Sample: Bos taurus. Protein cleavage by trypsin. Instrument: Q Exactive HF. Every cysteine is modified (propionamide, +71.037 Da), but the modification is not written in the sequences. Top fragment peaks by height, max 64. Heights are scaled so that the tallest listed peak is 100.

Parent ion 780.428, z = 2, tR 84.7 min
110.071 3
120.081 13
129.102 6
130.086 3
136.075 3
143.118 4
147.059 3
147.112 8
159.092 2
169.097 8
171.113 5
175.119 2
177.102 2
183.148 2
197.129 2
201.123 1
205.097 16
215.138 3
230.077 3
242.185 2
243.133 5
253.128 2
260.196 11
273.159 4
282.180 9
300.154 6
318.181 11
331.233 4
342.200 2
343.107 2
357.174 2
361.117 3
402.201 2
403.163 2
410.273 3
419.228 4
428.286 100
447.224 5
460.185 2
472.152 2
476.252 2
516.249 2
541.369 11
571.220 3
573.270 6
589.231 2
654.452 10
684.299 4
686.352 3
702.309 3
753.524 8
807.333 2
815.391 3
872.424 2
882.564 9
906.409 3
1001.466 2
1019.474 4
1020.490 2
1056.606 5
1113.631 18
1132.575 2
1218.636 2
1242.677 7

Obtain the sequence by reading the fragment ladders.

Neutral precursor mass: 1558.841 Da, from m/z 780.428 at charge 2+.

With water plus a proton (19.018) as the starting point, the y ladder from the C-terminus reads:
y1 147.112: +128.094 = K
y2 260.196: +113.084 = L/I
y3 331.233: +71.037 = A
y4 428.286: +97.053 = P
y5 541.369: +113.083 = L/I
y6 654.452: +113.083 = L/I
y7 753.524: +99.072 = V
y8 882.564: +129.040 = E
y9 1056.606: +174.042 = C(+71.04)
y10 1113.631: +57.025 = G
y11 1242.677: +129.046 = E
Taking the last y ion from MH+ leaves 317.17 = a gap (residues unknown)

b-ion series, N-terminus onward, starting at 1.007 (a proton):
b2 205.097: +204.090 = a gap, perhaps F + G
b3 318.181: +113.084 = L/I
b4 447.224: +129.043 = E
b ion 807.333: +360.109 = a gap, perhaps C(+71.04) + W
b ion 906.409: +99.076 = V
b ion 1019.474: +113.065 = L/I
b ion 1132.575: +113.101 = L/I

Result: {204.090}LEGCEVLLPALK, incomplete where a mass is shown. Any L could be I.

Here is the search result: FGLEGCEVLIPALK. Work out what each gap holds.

FG accounts for the 204.090 gap (calc. 204.090).
The whole peptide comes to 1558.843 Da, against 1558.841 measured.

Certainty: 99%
Peaks accounted for: 120.081 (imm F), 129.102 (y1-H2O), 130.086 (y1-NH3), 143.118 (internal-GL-CO), 147.112 (y1), 169.097 (internal-PA), 171.113 (internal-GL), 177.102 (a2), 205.097 (b2), 215.138 (internal-LE-CO), 242.185 (y2-H2O), 243.133 (internal-LE), 260.196 (y2), 282.180 (internal-IPA), 300.154 (internal-GLE), 318.181 (b3), 331.233 (y3), 342.200 (internal-EVL), 343.107 (internal-EGC-H2O), 357.174 (internal-GLEG), 361.117 (internal-EGC), 403.163 (internal-CEV), 410.273 (y4-H2O), 419.228 (a4), 428.286 (y4), 447.224 (b4), 460.185 (internal-GCEV), 516.249 (internal-CEVL), 541.369 (y5), 654.452 (y6), 753.524 (y7), 807.333 (b7), 882.564 (y8), 906.409 (b8), 1001.466 (b9-H2O), 1019.474 (b9), 1056.606 (y9), 1113.631 (y10), 1132.575 (b10), 1242.677 (y11)